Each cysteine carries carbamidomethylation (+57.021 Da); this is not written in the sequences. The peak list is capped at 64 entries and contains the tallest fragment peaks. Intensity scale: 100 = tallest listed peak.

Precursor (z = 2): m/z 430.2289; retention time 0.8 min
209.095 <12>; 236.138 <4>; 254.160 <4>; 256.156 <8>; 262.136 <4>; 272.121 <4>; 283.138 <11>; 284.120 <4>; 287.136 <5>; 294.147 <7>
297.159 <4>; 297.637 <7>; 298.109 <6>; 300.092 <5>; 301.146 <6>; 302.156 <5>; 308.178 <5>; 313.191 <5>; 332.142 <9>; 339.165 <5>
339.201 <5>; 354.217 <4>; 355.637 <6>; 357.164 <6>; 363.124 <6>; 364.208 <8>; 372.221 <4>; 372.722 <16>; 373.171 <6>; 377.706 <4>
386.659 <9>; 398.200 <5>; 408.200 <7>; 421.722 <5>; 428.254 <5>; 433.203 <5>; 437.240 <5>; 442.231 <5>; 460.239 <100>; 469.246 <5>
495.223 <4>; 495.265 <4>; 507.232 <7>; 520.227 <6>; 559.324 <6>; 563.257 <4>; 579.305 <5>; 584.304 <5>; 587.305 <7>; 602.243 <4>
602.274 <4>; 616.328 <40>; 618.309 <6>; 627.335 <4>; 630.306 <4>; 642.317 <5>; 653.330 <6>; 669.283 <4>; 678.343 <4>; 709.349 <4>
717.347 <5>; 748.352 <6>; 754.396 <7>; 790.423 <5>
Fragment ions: 460.24: y4; 616.33: y6; 372.72: y7^2+; 283.14: b3-18; 364.21: y7-17^2+; 301.15: b3; 442.23: y4-18; 421.72: parent-17^2+; 262.14: y2; 284.12: b3-17
Proposed sequence: DKGVPTDK
Assignment confidence: very high
Mods: none
Formula: C36H62N10O14
Theoretical neutral mass: 858.4447 Da
Intensity explained: 41%
Species: Brucella abortus
Stretches of unproven order: P5-T6, D7-K8

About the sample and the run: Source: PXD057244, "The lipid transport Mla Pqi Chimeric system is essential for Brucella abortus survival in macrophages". The biological material was derived from Brucella abortus. Sample conditions: material: cell lysate; extract: Strep-tag affinity pull-down of MpcA (MagStrep XT beads). Proteins were digested with trypsin. For these measurements the instrument was timsTOF Pro.